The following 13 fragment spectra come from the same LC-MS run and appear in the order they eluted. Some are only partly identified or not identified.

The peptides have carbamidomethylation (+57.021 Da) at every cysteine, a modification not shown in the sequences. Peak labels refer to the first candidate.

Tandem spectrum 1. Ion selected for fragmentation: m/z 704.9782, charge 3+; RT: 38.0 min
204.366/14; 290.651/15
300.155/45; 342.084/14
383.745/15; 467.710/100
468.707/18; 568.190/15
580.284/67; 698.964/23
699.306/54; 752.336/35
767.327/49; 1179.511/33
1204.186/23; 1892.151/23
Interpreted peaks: y5 at 580.284, y5++ at 290.651, y7 +GD at 752.336, y11 at 1179.511, b6++ at 300.155, b9++ +YGD at 467.710, b15++ at 767.327, parent-NH3+++ at 699.306
ID: GGGRRDYGDQGNQGDYGGQR
Estimated probability: 0.60

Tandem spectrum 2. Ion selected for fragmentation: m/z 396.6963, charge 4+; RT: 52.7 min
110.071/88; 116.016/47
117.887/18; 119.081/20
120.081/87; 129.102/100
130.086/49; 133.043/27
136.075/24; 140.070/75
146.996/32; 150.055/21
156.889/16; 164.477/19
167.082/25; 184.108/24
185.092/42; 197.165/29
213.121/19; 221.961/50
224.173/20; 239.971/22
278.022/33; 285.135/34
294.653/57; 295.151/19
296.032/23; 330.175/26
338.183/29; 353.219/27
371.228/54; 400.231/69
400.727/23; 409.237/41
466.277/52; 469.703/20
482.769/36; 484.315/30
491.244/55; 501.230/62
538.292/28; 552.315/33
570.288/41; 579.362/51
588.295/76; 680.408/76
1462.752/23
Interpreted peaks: y3 +YRK at 466.277, y4 +I at 579.362, y5 +T at 680.408, y6++ +H at 409.237, y7++ +F at 482.769, y1-H2O at 129.102, y1-NH3 at 130.086, y6-H2O++ at 400.231, y6-NH3++ at 400.727, y8-H2O++ at 538.292, imm H at 110.071, imm F at 120.081, imm C(cam) at 133.043, imm Y at 136.075
ID: QTTCEFHTIYRK
Estimated probability: 0.90

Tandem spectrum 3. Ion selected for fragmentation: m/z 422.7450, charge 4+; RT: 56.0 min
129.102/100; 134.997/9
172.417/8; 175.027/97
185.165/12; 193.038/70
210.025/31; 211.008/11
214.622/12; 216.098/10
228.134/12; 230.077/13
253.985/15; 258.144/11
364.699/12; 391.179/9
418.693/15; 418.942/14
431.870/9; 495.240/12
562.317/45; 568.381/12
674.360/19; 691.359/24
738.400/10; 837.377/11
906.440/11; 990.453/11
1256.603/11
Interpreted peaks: y5 at 562.317, y6 +E at 691.359, y8 +NT at 906.440, y12++ at 674.360, y13++ +K at 738.400, b5 at 568.381, y1-H2O at 129.102, y2-H2O at 258.144, y9-H2O++ at 495.240, a2 at 185.165
ID: IVKLNLTNTEGTKEK
Estimated probability: 0.90

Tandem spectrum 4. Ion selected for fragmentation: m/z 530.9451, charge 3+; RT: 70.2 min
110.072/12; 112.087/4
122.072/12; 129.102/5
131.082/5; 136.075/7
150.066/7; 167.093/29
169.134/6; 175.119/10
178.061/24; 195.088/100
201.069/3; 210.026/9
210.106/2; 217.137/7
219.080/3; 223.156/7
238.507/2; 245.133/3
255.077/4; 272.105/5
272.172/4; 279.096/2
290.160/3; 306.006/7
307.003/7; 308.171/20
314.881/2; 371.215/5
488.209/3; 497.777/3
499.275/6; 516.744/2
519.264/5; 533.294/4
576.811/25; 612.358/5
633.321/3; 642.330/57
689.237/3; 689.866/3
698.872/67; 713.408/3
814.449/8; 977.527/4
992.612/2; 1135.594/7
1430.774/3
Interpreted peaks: y1 +R at 175.119, y8++ at 497.777, y9++ +A at 533.294, y10++ +S at 576.811, y11++ +M at 642.330, y12++ +I at 698.872, b2 +GH at 195.088, b3 +I at 308.171, y3-NH3 at 371.215, y4-NH3 at 499.275, y5-NH3 at 612.358, y6-NH3 at 713.408, y7-NH3 at 814.449, y10-NH3 at 1135.594, y11-H2O++ at 633.321, y12-H2O++ at 689.866, b3-H2O at 290.160, a2 at 167.093, int(MS-H2O) at 201.069, int(IM-CO) at 217.137, int(MS) at 219.080, int(IM) at 245.133, imm H at 110.072, imm R-NH3 at 112.087, imm Y at 136.075
ID: GHIMSAYTTLQGRR
Estimated probability: 0.90

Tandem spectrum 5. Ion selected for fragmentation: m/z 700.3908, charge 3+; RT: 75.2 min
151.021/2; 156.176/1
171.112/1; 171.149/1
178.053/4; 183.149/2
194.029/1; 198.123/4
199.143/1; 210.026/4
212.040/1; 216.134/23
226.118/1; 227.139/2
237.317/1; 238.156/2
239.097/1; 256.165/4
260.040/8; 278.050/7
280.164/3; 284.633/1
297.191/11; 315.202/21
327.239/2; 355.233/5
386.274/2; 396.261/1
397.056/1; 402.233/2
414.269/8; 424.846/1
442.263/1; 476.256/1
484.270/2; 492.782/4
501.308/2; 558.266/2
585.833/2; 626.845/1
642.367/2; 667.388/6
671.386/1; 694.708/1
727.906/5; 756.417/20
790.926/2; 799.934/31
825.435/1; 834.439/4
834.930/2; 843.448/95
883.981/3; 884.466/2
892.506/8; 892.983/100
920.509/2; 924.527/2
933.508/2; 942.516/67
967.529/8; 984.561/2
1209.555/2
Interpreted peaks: y9 at 984.561, y9++ at 492.782, y11++ +SV at 585.833, y12++ +I at 642.367, y14++ +GN at 727.906, y15++ +G at 756.417, y16++ +S at 799.934, y17++ +S at 843.448, y18++ +V at 892.983, y19++ +V at 942.516, b2 +SK at 216.134, b3 +V at 315.202, b4 +V at 414.269, y9-NH3 at 967.529, y16-H2O++ at 790.926, y17-H2O++ at 834.439, y17-NH3++ at 834.930, y18-H2O++ at 883.981, y18-NH3++ at 884.466, y19-H2O++ at 933.508, b2-H2O at 198.123, b3-H2O at 297.191, b4-H2O at 396.261, a4 at 386.274, parent-NH3+++ at 694.708, int(LG) at 171.112, int(VV-CO) at 171.149, int(VV) at 199.143, int(KVV) at 327.239
ID: SKVVSSGGNISVPVGRETLGR
Estimated probability: 0.90

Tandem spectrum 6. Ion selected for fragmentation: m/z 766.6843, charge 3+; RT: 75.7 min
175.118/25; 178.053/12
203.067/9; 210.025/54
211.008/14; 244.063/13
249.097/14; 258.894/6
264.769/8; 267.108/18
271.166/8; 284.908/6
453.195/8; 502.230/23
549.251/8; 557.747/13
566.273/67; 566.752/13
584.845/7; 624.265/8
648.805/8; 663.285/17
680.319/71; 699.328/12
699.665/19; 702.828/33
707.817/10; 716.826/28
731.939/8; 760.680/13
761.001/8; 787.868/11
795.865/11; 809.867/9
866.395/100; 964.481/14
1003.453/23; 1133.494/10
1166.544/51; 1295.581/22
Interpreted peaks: y1 +R at 175.118, y4 +PYM at 566.273, y5 +N at 680.319, y6 +W at 866.395, y7 +H at 1003.453, y7++ at 502.230, y8++ +E at 566.752, y9++ +D at 624.265, y16+++ at 699.328, b2 +SD at 203.067, b10 at 1166.544, b11 +E at 1295.581, b12++ +H at 716.826, b13++ +W at 809.867, y4-NH3 at 549.251, y5-NH3 at 663.285, y8-H2O++ at 557.747, b12-H2O++ at 707.817, parent-H2O+++ at 760.680, parent-NH3+++ at 761.001, int(EH-H2O) at 249.097, int(EH) at 267.108, y16+++ 13C at 699.665
ID: SDAYRKTQTDEHWNPYMR
Estimated probability: 0.90

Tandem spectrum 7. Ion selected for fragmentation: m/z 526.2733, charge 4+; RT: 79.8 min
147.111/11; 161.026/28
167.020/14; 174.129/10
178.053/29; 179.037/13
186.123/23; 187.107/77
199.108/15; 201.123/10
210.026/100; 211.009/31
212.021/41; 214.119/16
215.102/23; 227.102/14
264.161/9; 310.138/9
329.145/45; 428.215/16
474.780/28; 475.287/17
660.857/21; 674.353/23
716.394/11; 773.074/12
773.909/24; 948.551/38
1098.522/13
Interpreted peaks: y1 +K at 147.111, y8 at 948.551, y8++ at 474.780, y12++ at 660.857, y14++ +PE at 773.909, b2 +DV at 215.102, b3 +N at 329.145, b4 +V at 428.215, a2 at 187.107, int(PGKDLY) at 674.353
ID: DVNVQPEGDSLPGKDLYKK
Estimated probability: 0.90

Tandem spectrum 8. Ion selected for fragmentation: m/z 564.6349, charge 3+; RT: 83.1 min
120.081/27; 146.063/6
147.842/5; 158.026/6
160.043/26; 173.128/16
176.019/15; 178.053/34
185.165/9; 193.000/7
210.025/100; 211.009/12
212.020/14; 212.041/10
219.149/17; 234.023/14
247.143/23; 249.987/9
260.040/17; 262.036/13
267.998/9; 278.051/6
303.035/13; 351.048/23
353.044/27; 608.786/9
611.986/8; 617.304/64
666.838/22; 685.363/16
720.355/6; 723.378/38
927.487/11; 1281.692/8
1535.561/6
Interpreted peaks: y6 at 720.355, y11++ at 617.304, y12++ +V at 666.838, y13++ +I at 723.378, b2 +FV at 247.143, y11-NH3++ at 608.786, a2 at 219.149, imm F at 120.081
ID: FVIVPSTVETRGCAR
Estimated probability: 0.90

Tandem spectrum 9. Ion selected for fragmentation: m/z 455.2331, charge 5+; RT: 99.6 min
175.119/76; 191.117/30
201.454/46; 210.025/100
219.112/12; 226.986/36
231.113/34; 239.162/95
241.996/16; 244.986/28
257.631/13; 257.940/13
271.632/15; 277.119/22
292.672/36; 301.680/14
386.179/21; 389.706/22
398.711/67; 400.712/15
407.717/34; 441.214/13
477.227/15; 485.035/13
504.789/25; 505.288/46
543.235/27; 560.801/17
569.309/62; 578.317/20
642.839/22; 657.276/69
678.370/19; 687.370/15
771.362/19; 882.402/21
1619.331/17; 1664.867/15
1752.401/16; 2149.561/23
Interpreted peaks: y1 +R at 175.119, y4++ +RRD at 301.680, y4+++ at 201.454, y6++ +PD at 407.717, y9++ +EVI at 578.317, y11++ +AF at 687.370, b6 at 771.362, b6++ at 386.179, y4-H2O++ at 292.672, y6-H2O++ at 398.711, y8-H2O++ at 504.789, y8-NH3++ at 505.288, y9-H2O++ at 569.309, y10-H2O++ at 642.839, y11-H2O++ at 678.370, b4-NH3 at 543.235, b4-H2O++ at 271.632, b5-NH3 at 657.276, b7-NH3 at 882.402, b7-H2O++ at 441.214, int(AF-CO) at 191.117, int(AF) at 219.112, int(FE) at 277.119
ID: QFFHNPQAFEVIPDRRDR
Estimated probability: 0.90

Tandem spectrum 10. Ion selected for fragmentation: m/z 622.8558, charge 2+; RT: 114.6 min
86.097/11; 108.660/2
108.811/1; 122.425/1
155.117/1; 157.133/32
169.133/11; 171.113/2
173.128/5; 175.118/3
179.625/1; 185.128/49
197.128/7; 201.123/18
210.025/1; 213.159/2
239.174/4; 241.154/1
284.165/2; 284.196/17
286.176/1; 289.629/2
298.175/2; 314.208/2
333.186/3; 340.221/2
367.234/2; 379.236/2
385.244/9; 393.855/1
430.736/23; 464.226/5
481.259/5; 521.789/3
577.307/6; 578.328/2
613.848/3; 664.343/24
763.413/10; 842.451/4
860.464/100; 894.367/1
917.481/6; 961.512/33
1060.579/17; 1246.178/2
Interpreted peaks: y1 +R at 175.118, y3 +SA at 333.186, y4 +M at 464.226, y5 +L at 577.307, y6 +S at 664.343, y7 +V at 763.413, y8 +P at 860.464, y8++ at 430.736, y9 +T at 961.512, y9++ at 481.259, y10 +V at 1060.579, b2 +AL at 185.128, b3 +V at 284.196, b4 +T at 385.244, y8-H2O at 842.451, y10-H2O++ at 521.789, y11-H2O++ at 578.328, b4-H2O at 367.234, a2 at 157.133, parent-H2O++ at 613.848, int(PV-CO) at 169.133, int(VT-CO) at 173.128, int(PV) at 197.128, int(VT) at 201.123, int(LV) at 213.159, int(VTP) at 298.175, int(LVT) at 314.208, imm L/I at 86.097
ID: ALVTPVSLMSAR
Estimated probability: 0.99

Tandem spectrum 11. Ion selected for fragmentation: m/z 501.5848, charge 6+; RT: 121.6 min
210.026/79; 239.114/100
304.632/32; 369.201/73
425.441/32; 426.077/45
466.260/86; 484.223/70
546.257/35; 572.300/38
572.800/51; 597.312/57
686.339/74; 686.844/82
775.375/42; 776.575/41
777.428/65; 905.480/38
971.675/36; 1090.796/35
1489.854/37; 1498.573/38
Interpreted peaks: y3 +GHR at 369.201, y4 +D at 484.223, y5 +I at 597.312, y11++ at 686.339, b2 +TH at 239.114, b8++ at 466.260, b10++ +PD at 572.300, b10++ 13C at 572.800, y11++ 13C at 686.844
ID: THQPTRPLPDFEDVFERNVEIDGHR
Estimated probability: 0.90

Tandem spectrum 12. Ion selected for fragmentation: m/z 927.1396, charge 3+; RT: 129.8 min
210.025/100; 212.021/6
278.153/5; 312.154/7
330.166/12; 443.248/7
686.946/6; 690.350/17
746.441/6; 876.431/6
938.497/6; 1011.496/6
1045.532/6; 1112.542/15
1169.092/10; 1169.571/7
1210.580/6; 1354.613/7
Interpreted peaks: y2 +MK at 278.153, y6 at 690.350, y7 +W at 876.431, y11 at 1354.613, y17++ at 1011.496, y19++ +SD at 1112.542, y20++ +L at 1169.092, b3 +LSE at 330.166, b4 +L at 443.248, b18++ at 1045.532, b3-H2O at 312.154
ID: LSELLSDARKAQLGEEYWPSVEMK
Estimated probability: 0.90

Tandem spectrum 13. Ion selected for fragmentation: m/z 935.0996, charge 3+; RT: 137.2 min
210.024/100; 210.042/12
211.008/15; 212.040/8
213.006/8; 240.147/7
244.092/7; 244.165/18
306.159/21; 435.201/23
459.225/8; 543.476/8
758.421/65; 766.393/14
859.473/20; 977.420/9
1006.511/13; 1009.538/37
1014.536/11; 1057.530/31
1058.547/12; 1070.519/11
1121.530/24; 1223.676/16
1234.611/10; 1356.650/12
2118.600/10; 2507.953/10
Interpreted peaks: y2 +MR at 306.159, y3 +E at 435.201, y6 +PLI at 758.421, y7 +T at 859.473, y8 +M[+15.9949] at 1006.511, y9 +D at 1121.530, y10 +I at 1234.611, b9 at 977.420, y9-CH4SO at 1057.530, int(M[+15.9949]TPL) at 459.225
ID: ASQNTCAMLTTFNEIDM[+15.9949]TPLIEMR
Estimated probability: 0.90

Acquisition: Species listed for the study: Leishmania tarentolae and Trypanosoma cruzi cruzi. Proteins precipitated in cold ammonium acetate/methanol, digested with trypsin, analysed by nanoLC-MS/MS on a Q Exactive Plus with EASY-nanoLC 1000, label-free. Digestion of the proteins employed trypsin.